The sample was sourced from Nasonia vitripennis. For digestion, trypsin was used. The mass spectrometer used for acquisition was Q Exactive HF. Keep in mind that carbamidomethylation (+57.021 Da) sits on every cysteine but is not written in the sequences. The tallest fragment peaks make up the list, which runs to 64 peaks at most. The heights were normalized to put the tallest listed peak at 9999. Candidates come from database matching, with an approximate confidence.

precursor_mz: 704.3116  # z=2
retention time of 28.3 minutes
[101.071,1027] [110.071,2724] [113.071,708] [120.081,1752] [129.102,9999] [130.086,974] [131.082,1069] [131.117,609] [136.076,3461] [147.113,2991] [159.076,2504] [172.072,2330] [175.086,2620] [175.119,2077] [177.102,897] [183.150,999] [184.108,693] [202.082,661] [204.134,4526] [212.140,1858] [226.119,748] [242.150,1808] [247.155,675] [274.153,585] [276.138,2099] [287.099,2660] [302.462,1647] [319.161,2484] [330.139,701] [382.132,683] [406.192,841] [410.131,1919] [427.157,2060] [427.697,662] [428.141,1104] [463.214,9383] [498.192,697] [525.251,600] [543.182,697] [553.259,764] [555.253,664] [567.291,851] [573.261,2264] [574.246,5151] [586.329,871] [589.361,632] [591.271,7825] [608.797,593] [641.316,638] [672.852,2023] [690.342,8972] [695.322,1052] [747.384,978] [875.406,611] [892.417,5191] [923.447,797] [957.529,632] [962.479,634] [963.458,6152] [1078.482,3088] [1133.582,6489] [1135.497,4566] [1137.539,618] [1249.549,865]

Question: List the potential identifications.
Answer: ASNGDAW(+15.99)VQGSDGK
Confidence in the match: 90%
Runners-up: none in contention

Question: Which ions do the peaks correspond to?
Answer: 129.102 = y1-H2O | 463.214 = y5 | 690.342 = y7 | 591.271 = y6 | 963.458 = y9 | 892.417 = y8 | 574.246 = y6-NH3 | 1135.497 = y11 | 204.134 = y2 | 1078.482 = y10 | 147.113 = y1 | 287.099 = int NGD | 159.076 = b2 | 319.161 = y3 | 172.072 = int NG | 573.261 = y6-H2O | 427.157 = b5-H2O | 428.141 = b5-NH3 | 131.082 = a2 | 101.071 = Imm-Q | 130.086 = y1-NH3 | 1249.549 = y12 | 406.192 = y4 | 330.139 = b4 | 498.192 = b6-H2O | 202.082 = int SN

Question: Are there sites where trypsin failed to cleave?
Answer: Zero missed sites.

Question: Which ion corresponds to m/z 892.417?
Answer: The peak at m/z 892.417 is assigned to y8, which represents the last 8 residues (WVQGSDGK), charge 1+.

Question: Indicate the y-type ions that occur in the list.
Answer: y1, y2, y3, y4, y5, y6, y7, y8, y9, y10, y11 and y12.

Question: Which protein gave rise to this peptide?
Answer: Heat shock 70 kDa protein cognate 5 (A0A7M7LL53), residues 151 to 164.